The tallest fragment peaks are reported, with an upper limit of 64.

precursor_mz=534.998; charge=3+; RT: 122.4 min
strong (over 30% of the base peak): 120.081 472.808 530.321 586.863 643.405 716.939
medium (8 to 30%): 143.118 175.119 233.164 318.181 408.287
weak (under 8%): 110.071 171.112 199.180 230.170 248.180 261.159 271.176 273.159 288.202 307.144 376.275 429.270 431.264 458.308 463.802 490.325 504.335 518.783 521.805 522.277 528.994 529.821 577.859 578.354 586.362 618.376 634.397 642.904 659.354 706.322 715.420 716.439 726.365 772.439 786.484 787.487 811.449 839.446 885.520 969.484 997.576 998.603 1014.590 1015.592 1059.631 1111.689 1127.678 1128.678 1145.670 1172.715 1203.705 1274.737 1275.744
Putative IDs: {"GLFIIDEK[+229.1629]GILR": 0.99}
Chemical formula: C72[13C]4H128N17[15N]O19
Calculated monoisotopic mass: 1601.9708 Da
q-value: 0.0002
Organism: Felis catus
Order taken from the database: G1-L2, G9-I10
Ion assignments:
- y1, 175.119
- y2, 288.202
- y4, 458.308
- y5(2+), 408.287
- y6(2+), 472.808
- y7, 1059.631
- y7(2+), 530.321
- y8, 1172.715
- y8(2+), 586.863
- y9(2+), 643.405
- y9(3+), 429.270
- y10(2+), 716.939
- b2, 171.112
- b3, 318.181
- b4, 431.264
- b8, 1145.670
- y2-NH3, 271.176
- y6-H2O(2+), 463.802
- y7-NH3(2+), 521.805
- y8-H2O(2+), 577.859
- y8-NH3(2+), 578.354
- y9-H2O(2+), 634.397
- a2, 143.118
- parent-H2O(3+), 528.994
- int. LF-CO, 233.164
- int. LF, 261.159
- int. DEK[+229.1629]G, 659.354
- int. IDEK[+229.1629], 715.420
- immonium F, 120.081
- tag ion, 230.170

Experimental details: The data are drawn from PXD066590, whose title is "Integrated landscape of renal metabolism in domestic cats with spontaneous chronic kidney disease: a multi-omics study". Organism: Felis catus. Recorded for this sample: material: kidney medulla. Digestion of the proteins employed trypsin. Which instrument? Orbitrap Fusion Lumos.